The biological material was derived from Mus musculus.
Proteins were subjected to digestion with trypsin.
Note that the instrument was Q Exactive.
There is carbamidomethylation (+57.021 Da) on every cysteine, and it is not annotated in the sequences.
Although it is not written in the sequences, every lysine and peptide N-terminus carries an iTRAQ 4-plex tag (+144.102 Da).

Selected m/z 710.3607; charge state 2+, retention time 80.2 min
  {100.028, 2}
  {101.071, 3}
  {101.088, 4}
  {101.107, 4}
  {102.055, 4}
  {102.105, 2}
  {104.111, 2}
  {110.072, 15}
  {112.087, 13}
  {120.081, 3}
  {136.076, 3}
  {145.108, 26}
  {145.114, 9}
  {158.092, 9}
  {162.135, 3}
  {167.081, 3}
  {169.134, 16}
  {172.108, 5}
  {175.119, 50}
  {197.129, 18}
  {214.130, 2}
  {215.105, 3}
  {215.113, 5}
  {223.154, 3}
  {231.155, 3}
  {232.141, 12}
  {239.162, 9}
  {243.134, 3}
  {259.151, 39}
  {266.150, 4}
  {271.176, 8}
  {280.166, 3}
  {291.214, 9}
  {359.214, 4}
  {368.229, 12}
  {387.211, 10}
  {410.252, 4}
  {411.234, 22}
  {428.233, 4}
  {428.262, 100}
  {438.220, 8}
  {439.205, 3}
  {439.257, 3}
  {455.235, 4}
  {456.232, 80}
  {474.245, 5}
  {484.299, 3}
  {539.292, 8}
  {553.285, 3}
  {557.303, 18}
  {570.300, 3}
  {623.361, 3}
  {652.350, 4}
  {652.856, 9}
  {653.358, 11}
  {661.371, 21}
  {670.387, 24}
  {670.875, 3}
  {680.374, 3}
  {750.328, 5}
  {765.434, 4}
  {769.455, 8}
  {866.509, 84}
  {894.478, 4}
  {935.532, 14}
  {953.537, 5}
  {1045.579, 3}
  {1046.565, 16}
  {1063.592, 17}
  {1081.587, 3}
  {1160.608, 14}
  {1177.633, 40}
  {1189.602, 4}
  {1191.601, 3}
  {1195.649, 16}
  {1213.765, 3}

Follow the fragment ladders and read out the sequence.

A neutral mass of 1418.707 Da follows from the precursor at m/z 710.3607 with charge 2+.

y ladder (C-terminus first), start = water + proton (19.018):
y1 175.119: +156.101 = R
y2 232.141: +57.022 = G
y4 428.262: +196.121 = perhaps P + V (order unknown)
y5 557.303: +129.041 = E
y6 670.387: +113.084 = L/I
y7 769.455: +99.068 = V
y8 866.509: +97.054 = P
Going from the last y ion to the whole peptide (MH+): 553.21 = residues not identified by this step

Beginning at a proton (1.007), read the b ions from the N-terminus:
b1 259.151: +258.144 = N with the terminal +144.10
b2 387.211: +128.060 = Q
b? 750.328: +363.117 = residues not identified by this step

b 387.211 plus y 866.509 differs from the neutral mass plus two protons by 167.00 = S(+79.97)

What the steps support is NQS[Phospho]PVLE[gap 196.121]GR; they leave the rest open. Each L may be isoleucine.

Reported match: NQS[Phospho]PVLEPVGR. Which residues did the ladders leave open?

The gap of 196.121 is PV, calculated 196.121.
Calculated mass 1418.704 Da; observed 1418.707 Da.

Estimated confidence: 99%
Peak assignments:
* 101.071 = immonium Q
* 102.055 = immonium E
* 112.087 = immonium R-NH3
* 145.108 = intact tag
* 158.092 = y1-NH3
* 169.134 = internal PV-CO
* 175.119 = y1
* 197.129 = internal PV
* 214.130 = y2-H2O
* 215.113 = y2-NH3
* 231.155 = a1
* 232.141 = y2
* 243.134 = internal LE
* 259.151 = b1
* 359.214 = a2
* 387.211 = b2
* 410.252 = y4-H2O
* 411.234 = y4-NH3
* 428.262 = y4
* 439.257 = internal PVLE
* 456.232 = b3-H3PO4
* 539.292 = y5-H2O
* 553.285 = b4-H3PO4
* 557.303 = y5
* 652.350 = b5-H3PO4
* 653.358 = y6-NH3
* 661.371 = parent-H3PO4 2+
* 670.387 = y6
* 750.328 = b5
* 765.434 = b6-H3PO4
* 769.455 = y7
* 866.509 = y8
* 894.478 = b7-H3PO4
* 935.532 = y9-H3PO4
* 1063.592 = y10-H3PO4